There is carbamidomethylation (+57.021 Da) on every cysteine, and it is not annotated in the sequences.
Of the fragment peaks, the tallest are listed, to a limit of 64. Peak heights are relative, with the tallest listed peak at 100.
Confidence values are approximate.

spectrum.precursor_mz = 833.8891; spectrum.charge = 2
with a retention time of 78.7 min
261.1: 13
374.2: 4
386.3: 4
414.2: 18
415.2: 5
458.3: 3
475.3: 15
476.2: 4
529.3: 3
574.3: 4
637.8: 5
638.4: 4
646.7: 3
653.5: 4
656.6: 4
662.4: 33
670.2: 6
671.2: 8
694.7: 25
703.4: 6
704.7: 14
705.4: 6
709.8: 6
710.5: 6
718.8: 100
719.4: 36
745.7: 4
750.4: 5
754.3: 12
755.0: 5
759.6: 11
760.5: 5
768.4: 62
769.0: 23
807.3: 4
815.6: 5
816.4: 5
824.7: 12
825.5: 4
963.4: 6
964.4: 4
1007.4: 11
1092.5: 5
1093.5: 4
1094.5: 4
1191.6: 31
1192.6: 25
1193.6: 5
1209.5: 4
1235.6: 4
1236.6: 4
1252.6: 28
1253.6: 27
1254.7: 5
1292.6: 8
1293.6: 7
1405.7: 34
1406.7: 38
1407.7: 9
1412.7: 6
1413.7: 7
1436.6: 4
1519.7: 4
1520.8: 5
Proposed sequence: [Gln->pyro-Glu]-QHDDRDGSLSDNLVL
How sure: firm
Other contenders: -
Molecular formula: C68H107N21O28
Calculated mass: 1665.7594 Da
Precursor error: +2.5 ppm
Explained intensity: 38%
Cleavages seen: 8 of 14
Labelled peaks:
458.3  y4
662.4  b12^2
718.8  b13^2
750.4  b6
768.4  b14^2
807.3  b7
824.7  parent-H2O^2
1007.4  b9
1094.5  b10
1191.6  b11-H2O
1192.6  b11-H2O M+1
1209.5  b11
1436.6  b13

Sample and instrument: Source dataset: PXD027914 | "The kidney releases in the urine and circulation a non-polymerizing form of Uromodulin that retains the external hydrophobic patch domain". Source species: Homo sapiens. Sample details: method: Orbitrap Fusion Lumos, chymotrypsin digest, CID. Protease for the digest: chymotrypsin. Which fragmentation method? CID. Expect fragment mass errors of up to 0.5 m/z.